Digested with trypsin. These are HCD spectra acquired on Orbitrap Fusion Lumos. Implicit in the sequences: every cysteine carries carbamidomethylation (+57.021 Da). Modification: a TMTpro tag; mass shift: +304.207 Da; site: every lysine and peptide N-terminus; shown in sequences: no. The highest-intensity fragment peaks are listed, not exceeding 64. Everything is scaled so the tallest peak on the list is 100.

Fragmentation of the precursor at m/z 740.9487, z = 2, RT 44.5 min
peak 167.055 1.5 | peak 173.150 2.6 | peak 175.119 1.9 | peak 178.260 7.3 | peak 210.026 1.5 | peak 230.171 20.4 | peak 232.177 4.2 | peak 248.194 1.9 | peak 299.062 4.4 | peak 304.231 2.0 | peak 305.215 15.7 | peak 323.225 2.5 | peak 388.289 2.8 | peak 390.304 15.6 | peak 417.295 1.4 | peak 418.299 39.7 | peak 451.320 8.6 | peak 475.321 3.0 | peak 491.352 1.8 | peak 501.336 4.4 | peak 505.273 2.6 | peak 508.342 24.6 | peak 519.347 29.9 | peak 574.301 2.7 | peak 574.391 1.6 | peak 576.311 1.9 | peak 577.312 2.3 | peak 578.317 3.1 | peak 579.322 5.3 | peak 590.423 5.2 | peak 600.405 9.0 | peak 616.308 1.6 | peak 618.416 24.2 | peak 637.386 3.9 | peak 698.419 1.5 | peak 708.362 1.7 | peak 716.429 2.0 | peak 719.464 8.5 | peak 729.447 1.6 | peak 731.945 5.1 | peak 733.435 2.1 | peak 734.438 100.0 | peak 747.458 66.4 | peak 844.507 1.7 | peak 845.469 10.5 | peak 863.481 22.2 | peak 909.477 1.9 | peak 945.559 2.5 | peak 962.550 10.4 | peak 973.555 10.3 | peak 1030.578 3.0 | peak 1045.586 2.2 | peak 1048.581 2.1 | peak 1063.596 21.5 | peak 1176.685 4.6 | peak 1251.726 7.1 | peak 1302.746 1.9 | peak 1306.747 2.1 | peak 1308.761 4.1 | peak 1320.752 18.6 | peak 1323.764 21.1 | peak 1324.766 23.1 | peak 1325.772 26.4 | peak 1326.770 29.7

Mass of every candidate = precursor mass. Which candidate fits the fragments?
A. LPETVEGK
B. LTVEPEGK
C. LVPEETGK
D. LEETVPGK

Option B: LTVEPEGK.

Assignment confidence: 99%
Assignments: intact tag 305.215; a1 390.304; b1 418.299; y1 451.320; a2 491.352; b2-H2O 501.336; y2 508.342; b2 519.347; a3 590.423; b3-H2O 600.405; b3 618.416; y3 637.386; y4-H2O 716.429; a4 719.464; b4-H2O 729.447; prec-H2O^2 731.945; y4 734.438; b4 747.458; b5 844.507; y5-H2O 845.469; y5 863.481; a6 945.559; y6 962.550; b6 973.555; b7 1030.578; y7-H2O 1045.586; y7 1063.596